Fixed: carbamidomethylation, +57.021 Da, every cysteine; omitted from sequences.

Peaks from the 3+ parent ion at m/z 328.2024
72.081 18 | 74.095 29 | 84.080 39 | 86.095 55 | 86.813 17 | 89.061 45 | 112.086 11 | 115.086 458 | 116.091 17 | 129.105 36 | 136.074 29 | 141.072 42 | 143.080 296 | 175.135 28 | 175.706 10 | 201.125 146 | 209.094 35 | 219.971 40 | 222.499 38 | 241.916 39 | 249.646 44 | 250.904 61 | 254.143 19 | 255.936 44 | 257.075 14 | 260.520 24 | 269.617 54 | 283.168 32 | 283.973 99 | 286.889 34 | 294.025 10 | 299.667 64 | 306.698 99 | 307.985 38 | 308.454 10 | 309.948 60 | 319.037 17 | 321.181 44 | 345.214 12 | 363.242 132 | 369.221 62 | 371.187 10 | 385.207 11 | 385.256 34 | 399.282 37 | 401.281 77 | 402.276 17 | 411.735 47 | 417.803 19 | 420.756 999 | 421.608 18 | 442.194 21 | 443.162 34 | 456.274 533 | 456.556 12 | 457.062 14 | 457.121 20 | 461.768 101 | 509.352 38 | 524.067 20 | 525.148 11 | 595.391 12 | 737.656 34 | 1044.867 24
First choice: AADLARPLR
Confidence in the match: probable
Modifications: none
Precursor mass error: +13.6 ppm
Protein match: UspA domain-containing protein (L484_000044, W9SF43)
Protein positions: 144-152
Precursor neutral mass: 981.585 Da
Residues whose order the peaks leave open: A5-R6, P7-R9
Identified fragments: 86.10 = imm. L/I | 112.09 = imm. R-NH3 | 115.09 = a2 | 116.09 = a2 13C | 143.08 = b2 | 299.67 = b6 2+ | 306.70 = y5 2+ | 363.24 = y6 2+ | 371.19 = b4 | 385.26 = y3 | 420.76 = y7 2+ | 456.27 = y8 2+

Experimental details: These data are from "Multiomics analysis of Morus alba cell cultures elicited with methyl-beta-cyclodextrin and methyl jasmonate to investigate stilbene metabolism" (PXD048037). Taxon: Morus alba. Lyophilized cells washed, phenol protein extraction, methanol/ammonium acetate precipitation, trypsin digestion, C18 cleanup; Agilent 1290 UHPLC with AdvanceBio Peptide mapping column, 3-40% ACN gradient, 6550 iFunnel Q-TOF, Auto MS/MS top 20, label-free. Proteins were cut into peptides with trypsin. Instrument: 6550 iFunnel Q-TOF LC/MS, CID.